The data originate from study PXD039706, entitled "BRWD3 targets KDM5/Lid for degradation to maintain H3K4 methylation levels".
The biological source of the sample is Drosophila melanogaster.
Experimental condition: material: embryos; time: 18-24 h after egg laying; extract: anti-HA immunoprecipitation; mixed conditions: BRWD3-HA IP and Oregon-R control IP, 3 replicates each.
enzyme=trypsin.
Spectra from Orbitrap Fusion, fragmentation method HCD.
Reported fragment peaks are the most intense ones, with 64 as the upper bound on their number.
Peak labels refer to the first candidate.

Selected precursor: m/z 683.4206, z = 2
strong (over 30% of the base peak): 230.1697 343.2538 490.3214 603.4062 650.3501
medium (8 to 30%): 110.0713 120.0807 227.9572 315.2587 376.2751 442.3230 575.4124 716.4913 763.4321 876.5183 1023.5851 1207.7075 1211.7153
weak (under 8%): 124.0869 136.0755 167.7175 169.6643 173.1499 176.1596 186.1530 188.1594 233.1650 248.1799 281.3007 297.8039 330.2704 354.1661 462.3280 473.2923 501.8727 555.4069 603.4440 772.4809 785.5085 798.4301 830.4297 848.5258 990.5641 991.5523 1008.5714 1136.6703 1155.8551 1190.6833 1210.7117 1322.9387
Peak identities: y1 +K[+229.1629] = 376.28 | y3 +C[+57.0215]N = 650.35 | y4 +I = 763.43 | y6 +FI = 1023.59 | b1 +[+229.1629]-L = 343.25 | b2 +F = 490.32 | b3 +I = 603.41 | b4 +I = 716.49 | b5 +C[+57.0215] = 876.52 | b6 +N = 990.56 | y2-17 = 473.29 | a1 = 315.26 | a2 = 462.33 | a3 = 575.41 | a5 = 848.53 | imm F = 120.08 | cleaved tag = 230.17
Top hit: [+229.1629]-LFIIC[+57.0215]NK[+229.1629], very high, 99%
Molecular formula: C58[13C]8H110N12[15N]2O14S | Calculated mass: 1364.8256 Da | Matched intensity: 69% | Cleavages seen: 6 of 6 | Source protein: RE70333p (cg1316, Q9VZE4) | Observed mass: 1364.827 Da | Residues the ladder does not order: none